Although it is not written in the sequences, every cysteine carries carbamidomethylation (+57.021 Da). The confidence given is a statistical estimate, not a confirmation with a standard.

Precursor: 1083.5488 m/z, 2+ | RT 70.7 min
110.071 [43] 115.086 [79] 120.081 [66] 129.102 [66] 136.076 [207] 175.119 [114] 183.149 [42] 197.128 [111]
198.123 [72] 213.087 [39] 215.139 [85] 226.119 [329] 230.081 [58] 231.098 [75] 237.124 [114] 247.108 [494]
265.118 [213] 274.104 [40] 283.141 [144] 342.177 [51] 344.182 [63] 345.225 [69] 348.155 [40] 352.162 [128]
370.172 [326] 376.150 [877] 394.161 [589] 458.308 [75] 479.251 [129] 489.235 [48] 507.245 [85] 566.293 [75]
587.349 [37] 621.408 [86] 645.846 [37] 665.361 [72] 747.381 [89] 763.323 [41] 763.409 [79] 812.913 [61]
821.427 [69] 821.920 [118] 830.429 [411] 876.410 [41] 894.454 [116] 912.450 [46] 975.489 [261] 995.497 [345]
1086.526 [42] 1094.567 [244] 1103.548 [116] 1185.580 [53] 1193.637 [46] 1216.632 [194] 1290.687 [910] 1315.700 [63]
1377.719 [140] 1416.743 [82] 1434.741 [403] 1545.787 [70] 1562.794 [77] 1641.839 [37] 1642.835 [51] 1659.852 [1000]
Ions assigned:
| m/z | ion |
|---|---|
| 1659.852 | y15 |
| 1290.687 | y11 |
| 376.150 | b3-H2O |
| 394.161 | b3 |
| 247.108 | b2-H2O |
| 830.429 | y15^2+ |
| 1434.741 | y13 |
| 995.497 | y8 |
| 226.119 | int(PQ) |
| 370.172 | int(PQGS) |
| 1094.567 | y9 |
| 265.118 | b2 |
| 136.076 | imm Y |
| 283.141 | int(PQG) |
| 1377.719 | y12 |
| 479.251 | a4 |
| 821.920 | y15-NH3^2+ |
| 894.454 | y7 |
| 175.119 | y1 |
| 237.124 | a2 |
| 197.128 | int(PV) |
| 747.381 | y6 |
| 507.245 | b4 |
| 1562.794 | y14 |
| 566.293 | int(PQGSPV) |
| 231.098 | int(TE) |
| 458.308 | y4 |
| 198.123 | int(PQ-CO) |
| 821.427 | y15-H2O^2+ |
| 345.225 | y3 |
| 120.081 | imm F |
| 344.182 | int(TEI) |
| 1642.835 | y15-NH3 |
| 489.235 | b4-H2O |
| 1193.637 | y10 |
| 876.410 | b8 |
| 213.087 | int(TE-H2O) |
| 645.846 | y11^2+ |
| 1641.839 | y15-H2O |
| 587.349 | y5 |
Sequences that fit:
* YTEIPQGSPVVTFCELGIR (very high, 99%)
Modified residues: only the fixed ones; Precursor error: +0.2 ppm; Bonds covered: 16 of 18; Measured neutral mass: 2165.083 Da; Order taken from the database: Y1-T2, G17-I18

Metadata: enzyme=trypsin. Measured on Orbitrap Exploris 480 (HCD).